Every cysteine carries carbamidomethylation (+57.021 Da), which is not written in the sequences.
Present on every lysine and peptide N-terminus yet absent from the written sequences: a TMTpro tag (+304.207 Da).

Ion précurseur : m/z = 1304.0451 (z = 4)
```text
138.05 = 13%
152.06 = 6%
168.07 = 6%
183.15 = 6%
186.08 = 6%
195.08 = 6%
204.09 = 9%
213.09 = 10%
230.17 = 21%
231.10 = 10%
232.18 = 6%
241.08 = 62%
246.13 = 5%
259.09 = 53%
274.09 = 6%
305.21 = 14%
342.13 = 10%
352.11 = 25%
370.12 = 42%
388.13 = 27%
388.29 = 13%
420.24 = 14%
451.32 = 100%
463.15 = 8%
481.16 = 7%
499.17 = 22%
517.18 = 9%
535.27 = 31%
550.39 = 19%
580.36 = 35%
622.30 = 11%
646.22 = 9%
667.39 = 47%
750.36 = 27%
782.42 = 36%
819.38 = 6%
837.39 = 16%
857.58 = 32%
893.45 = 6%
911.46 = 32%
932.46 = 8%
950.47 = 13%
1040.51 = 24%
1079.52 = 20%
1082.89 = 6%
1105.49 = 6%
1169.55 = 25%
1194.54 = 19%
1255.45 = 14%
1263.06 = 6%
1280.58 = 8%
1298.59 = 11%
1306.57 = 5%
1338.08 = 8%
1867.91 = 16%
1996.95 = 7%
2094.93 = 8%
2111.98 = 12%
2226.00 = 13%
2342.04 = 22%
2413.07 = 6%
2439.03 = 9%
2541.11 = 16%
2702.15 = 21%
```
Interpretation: DDSQSLEDDS[Phospho]GKEDDDAECLVEEEEEEEEEEEDSEK - near certain, 99%
Modified residues: phosphorylation on S10 | Chemical formula: C187[13C]21H322N43[15N]6O101PS | Matched intensity: 72% | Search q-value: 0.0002 | Source protein: AT-rich interactive domain-containing protein 1B (Arid1b, E9Q4N7) | Position in protein: 1776-1811 | Organism: Mus musculus | Order not fixed by the main ion series: D9-E13, D15-E28
Identified fragments:
| m/z | ion |
|---|---|
| 231.10 | int. EE-CO |
| 241.08 | int. EE-H2O |
| 259.09 | int. EE |
| 305.21 | tag ion |
| 370.12 | int. EEE-H2O |
| 388.13 | int. EEE |
| 420.24 | b1+ |
| 451.32 | y1+ |
| 517.18 | int. EEEE |
| 535.27 | b2+ |
| 580.36 | y2+ |
| 622.30 | b3+ |
| 667.39 | y3+ |
| 750.36 | b4+ |
| 782.42 | y4+ |
| 819.38 | b5-H2O+ |
| 837.39 | b5+ |
| 893.45 | y5-H2O+ |
| 911.46 | y5+ |
| 932.46 | b6-H2O+ |
| 950.47 | b6+ |
| 1040.51 | y6+ |
| 1079.52 | b7+ |
| 1105.49 | b14++ |
| 1169.55 | y7+ |
| 1194.54 | b8+ |
| 1280.58 | y8-H2O+ |
| 1298.59 | y8+ |
| 1867.91 | b12-H3PO4+ |
| 1996.95 | b13-H3PO4+ |
| 2094.93 | b13+ |
| 2111.98 | b14-H3PO4+ |
| 2342.04 | b16-H3PO4+ |
| 2413.07 | b17-H3PO4+ |
| 2702.15 | b19-H3PO4+ |

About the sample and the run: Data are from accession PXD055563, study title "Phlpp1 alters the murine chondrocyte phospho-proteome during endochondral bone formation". Species sampled: Mus musculus. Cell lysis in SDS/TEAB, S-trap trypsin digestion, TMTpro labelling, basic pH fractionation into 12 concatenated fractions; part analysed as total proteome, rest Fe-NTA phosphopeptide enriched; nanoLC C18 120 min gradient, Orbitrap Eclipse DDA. The sample: material: chondrocytes; extract: phosphopeptide enriched (Fe-NTA); fraction: 06. Digested with trypsin.